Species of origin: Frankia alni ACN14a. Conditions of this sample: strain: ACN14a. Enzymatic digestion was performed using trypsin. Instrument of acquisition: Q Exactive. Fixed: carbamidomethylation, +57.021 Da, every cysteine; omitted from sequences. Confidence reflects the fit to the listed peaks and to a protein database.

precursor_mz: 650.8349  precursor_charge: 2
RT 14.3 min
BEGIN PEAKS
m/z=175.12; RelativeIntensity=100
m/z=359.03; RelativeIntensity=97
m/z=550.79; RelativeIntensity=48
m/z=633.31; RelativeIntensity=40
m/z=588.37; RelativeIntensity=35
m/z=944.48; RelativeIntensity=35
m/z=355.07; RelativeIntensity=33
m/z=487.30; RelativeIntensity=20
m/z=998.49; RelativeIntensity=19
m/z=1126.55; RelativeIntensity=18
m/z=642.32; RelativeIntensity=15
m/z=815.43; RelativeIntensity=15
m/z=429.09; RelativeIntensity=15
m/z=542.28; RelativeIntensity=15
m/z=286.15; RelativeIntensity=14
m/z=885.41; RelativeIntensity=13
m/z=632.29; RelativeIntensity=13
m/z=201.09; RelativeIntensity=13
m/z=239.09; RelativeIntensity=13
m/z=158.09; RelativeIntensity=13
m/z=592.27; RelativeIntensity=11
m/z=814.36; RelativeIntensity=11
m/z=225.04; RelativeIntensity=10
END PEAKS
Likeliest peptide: AEREAQEALQR 99%
Molecular formula: C52H89N19O20
Calculated mass: 1299.6531 Da
Matched intensity: 56%
Cleavages seen: 7 of 10
Protein: Small ribosomal subunit protein uS3 (rpsC, Q0RRR5)
Measured neutral mass: 1299.655 Da
Labelled peaks: {"y1-NH3": 158.09, "y1": 175.12, "b2": 201.09, "y2-NH3": 286.15, "y4": 487.30, "y9-NH3²⁺": 542.28, "y9²⁺": 550.79, "parent-NH3²⁺": 642.32, "b7": 814.36, "y7": 815.43, "b8": 885.41, "y8": 944.48, "b9": 998.49, "b10": 1126.55}